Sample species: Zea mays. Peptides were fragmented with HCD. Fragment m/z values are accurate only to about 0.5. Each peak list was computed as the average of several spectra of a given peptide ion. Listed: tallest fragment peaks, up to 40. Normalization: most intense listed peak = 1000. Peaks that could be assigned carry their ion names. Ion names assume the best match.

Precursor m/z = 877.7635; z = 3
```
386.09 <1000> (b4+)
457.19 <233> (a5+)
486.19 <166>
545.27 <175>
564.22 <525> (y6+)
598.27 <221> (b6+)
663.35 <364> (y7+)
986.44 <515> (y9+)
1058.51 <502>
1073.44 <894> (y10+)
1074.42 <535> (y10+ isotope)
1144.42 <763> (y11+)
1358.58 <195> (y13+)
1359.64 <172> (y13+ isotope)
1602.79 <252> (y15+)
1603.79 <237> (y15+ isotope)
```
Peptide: NEAAVLGFVGAPFTLASYC[Carbamidomethyl]VEGGSSK (fairly high, 90%)
Molecular formula: C117H179N29O38S
Intensity explained: 88%
Bond coverage: 9 of 25